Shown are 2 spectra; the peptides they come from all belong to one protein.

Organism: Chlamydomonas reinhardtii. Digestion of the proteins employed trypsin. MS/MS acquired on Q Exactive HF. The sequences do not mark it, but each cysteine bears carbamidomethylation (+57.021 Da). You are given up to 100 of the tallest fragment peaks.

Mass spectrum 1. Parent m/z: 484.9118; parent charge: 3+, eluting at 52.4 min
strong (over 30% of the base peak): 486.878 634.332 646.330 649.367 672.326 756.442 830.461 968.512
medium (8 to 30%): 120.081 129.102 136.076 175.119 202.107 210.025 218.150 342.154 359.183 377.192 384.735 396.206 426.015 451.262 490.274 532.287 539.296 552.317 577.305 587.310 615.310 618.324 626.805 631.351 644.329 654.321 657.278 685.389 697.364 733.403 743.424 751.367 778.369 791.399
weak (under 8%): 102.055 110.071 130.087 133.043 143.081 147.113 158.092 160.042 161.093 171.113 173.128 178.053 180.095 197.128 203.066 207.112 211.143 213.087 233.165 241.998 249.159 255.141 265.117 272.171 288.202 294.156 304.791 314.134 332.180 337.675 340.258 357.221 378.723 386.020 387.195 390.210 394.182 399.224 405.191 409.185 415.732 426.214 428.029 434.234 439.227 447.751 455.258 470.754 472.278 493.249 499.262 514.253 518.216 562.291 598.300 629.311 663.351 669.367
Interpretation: TVREEGFGSLW[Oxidation]R
Chance of being right: 0.90
Ion assignments: 102.055 imm(E), 120.081 imm(F), 158.092 y1-NH3, 173.128 a2, 175.119 y1, 357.221 b3, 359.183 y2-H2O, 377.192 y2, 490.274 y3, 577.305 y4, 587.310 a5, 615.310 b5, 626.805 y10(2+), 634.332 y5, 654.321 b6-H2O, 672.326 b6

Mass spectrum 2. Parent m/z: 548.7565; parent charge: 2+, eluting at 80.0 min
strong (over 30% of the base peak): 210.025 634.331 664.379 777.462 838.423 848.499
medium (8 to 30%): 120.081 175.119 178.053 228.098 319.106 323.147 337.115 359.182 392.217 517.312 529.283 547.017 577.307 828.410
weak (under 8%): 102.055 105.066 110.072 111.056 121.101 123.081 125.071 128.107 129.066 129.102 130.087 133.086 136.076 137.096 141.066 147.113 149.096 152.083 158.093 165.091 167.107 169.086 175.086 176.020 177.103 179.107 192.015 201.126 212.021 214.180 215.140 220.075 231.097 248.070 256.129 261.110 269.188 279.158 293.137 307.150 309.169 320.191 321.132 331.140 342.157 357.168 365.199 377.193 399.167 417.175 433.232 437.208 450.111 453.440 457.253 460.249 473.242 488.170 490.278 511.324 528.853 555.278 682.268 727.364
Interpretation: EEGFGSLW[Oxidation]R
Chance of being right: 0.90
Ion assignments: 102.055 a1, 120.081 imm(F), 158.093 y1-NH3, 175.119 y1, 231.097 a2, 359.182 y2-H2O, 377.193 y2, 490.278 y3, 577.307 y4, 634.331 y5, 838.423 y7

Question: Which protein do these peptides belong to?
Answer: ADP,ATP carrier protein (ABT, P27080).

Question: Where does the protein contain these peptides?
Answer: TVREEGFGSLWR (62-73), EEGFGSLWR (65-73).

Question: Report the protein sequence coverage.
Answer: 12 of its 308 residues (4%).